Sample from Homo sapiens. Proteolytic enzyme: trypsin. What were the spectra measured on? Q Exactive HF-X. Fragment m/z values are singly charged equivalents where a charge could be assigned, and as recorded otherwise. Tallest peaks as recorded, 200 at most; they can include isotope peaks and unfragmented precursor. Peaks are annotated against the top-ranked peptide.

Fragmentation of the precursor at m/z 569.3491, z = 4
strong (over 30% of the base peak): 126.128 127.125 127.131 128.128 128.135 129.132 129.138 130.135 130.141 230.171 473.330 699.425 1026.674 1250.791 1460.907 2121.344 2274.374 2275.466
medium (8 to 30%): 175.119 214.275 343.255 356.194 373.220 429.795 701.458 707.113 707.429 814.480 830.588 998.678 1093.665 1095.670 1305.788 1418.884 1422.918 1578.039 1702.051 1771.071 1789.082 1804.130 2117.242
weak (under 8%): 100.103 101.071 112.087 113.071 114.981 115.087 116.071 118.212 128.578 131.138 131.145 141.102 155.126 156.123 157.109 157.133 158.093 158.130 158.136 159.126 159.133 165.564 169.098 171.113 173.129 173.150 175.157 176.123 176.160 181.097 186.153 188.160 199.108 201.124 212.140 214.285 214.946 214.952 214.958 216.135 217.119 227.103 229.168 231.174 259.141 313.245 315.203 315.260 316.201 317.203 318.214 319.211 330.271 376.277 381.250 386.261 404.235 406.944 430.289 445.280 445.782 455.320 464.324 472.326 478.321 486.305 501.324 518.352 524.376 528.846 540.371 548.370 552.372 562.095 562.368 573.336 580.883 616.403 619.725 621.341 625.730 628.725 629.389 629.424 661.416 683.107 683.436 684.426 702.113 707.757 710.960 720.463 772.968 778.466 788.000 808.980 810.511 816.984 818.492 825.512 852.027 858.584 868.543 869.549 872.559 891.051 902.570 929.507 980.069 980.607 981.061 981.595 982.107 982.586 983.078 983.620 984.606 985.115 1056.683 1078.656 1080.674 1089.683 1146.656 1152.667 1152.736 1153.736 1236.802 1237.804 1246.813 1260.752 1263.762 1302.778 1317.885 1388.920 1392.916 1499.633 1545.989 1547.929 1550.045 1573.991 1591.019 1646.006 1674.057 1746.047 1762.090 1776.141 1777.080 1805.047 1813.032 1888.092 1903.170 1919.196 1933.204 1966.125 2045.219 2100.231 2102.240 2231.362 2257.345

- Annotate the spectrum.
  [(175.119, "y1+"), (373.220, "y3+"), (486.305, "y4+"), (573.336, "y5+"), (814.480, "y7+"), (929.507, "y8+"), (404.235, "b2+"), (381.250, "b3++"), (445.280, "b4++"), (1246.813, "b5+"), (1460.907, "b7+"), (1573.991, "b8+"), (1702.051, "b9+"), (1789.082, "b10+"), (157.109, "y1-H2O+"), (158.093, "y1-NH3+"), (259.141, "y2-NH3+"), (356.194, "y3-NH3+"), (1771.071, "b10-H2O+"), (1545.989, "a8+"), (1674.057, "a9+"), (2274.374, "p+"), (101.071, "immonium Q"), (112.087, "immonium R-NH3"), (230.171, "whole tag"), (126.128, "tag reporter"), (127.125, "tag reporter"), (127.131, "tag reporter"), (128.128, "tag reporter"), (128.135, "tag reporter"), (129.132, "tag reporter"), (129.138, "tag reporter"), (130.135, "tag reporter"), (130.141, "tag reporter"), (131.138, "tag reporter"), (131.145, "tag reporter"), (176.123, "y1+ M+1"), (231.174, "whole tag M+1"), (445.782, "b4++ M+1")]

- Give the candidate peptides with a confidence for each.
  [TMT6plex]-SSK[TMT6plex]QK[TMT6plex]VDLQSLPTR (very high)

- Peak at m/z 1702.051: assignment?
  m/z 1702.051 corresponds to b9+, i.e. the first 9 residues (SSKQKVDLQ), charge 1+.

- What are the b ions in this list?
  b2, b3, b4, b5, b7, b8, b9 and b10.

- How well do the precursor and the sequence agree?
  The calculated m/z comes out at 569.3492, for an error of -0.1 ppm.

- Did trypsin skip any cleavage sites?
  2, on the C-terminal side of K3 and K5.